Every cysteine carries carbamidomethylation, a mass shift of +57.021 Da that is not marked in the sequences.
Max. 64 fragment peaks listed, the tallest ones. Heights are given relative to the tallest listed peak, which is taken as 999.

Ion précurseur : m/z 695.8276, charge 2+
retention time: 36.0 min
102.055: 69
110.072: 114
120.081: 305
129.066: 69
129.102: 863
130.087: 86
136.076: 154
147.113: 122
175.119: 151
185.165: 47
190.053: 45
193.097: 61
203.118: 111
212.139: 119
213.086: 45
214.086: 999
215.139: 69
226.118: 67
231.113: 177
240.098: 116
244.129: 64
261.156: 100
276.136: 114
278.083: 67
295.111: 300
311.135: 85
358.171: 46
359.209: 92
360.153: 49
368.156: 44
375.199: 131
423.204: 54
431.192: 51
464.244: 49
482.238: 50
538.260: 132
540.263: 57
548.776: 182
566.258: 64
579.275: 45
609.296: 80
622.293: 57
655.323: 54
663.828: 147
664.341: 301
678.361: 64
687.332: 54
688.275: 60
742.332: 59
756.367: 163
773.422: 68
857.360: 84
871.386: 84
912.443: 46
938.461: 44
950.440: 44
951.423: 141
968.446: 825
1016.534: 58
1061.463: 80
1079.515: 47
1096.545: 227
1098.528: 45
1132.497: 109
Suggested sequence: FM(ox)KPDFAYNNK (near certain)
Mods: oxidation on M2 | Share of listed intensity explained: 56% | Backbone bonds with an ion: 10 of 10 | From protein: Apolipophorins (100120378, A0A7M7G5E8) | Measured neutral mass: 1389.641 Da | Stretches of unproven order: none
Peak annotations: y1 = 147.113 | y2 = 261.156 | y3 = 375.199 | y4 = 538.260 | y5 = 609.296 | y6 = 756.367 | y7 = 871.386 | y8 = 968.446 | y9 = 1096.545 | y9 2+ = 548.776 | y10 2+ = 622.293 | b2 = 295.111 | b3 = 423.204 | y1-H2O = 129.102 | y1-NH3 = 130.087 | y2-NH3 = 244.129 | y3-NH3 = 358.171 | y8-H2O = 950.440 | y8-NH3 = 951.423 | y9-NH3 = 1079.515 | y9-NH3 2+ = 540.263 | b2-CH4SO = 231.113 | b3-CH4SO = 359.209 | p-CH4SO 2+ = 663.828 | PDF internal = 360.153 | PDFA internal = 431.192 | imm. F = 120.081 | imm. Y = 136.076

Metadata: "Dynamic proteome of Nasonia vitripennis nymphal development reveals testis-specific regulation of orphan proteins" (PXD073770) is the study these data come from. The biological material was derived from Nasonia vitripennis. enzyme=trypsin. The instrument was Q Exactive HF.